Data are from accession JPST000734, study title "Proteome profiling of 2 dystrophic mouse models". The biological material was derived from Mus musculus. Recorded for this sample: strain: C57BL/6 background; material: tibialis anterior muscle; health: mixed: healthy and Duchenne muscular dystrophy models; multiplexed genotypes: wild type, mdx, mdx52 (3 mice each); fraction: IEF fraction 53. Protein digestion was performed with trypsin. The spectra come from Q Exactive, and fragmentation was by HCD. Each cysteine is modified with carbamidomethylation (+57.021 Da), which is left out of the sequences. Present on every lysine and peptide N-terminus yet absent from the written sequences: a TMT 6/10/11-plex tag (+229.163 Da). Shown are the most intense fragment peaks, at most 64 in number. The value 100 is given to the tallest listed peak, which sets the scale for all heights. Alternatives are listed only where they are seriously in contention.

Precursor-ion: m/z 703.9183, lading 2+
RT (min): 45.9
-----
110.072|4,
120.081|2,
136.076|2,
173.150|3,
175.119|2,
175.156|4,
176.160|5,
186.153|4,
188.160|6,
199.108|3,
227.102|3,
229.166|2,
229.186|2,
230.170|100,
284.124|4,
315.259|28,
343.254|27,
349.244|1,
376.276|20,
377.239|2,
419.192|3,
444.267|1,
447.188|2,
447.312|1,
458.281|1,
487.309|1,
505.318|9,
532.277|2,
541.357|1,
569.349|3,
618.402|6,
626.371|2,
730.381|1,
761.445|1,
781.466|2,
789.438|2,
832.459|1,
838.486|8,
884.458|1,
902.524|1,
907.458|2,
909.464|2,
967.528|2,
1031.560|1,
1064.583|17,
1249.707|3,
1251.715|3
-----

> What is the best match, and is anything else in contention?
LPEGYLEK
Estimated confidence: secure

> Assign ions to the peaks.
- 136.076: immonium Y
- 199.108: int. PE-CO
- 227.102: int. PE
- 230.170: cleaved tag
- 284.124: int. PEG
- 315.259: a1+
- 343.254: b1+
- 376.276: y1+
- 447.188: int. PEGY
- 487.309: y2-H2O+
- 505.318: y2+
- 541.357: a3+
- 569.349: b3+
- 618.402: y3+
- 626.371: b4+
- 781.466: y4+
- 789.438: b5+
- 838.486: y5+
- 902.524: b6+
- 967.528: y6+
- 1031.560: b7+
- 1064.583: y7+

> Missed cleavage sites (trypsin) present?
None were missed.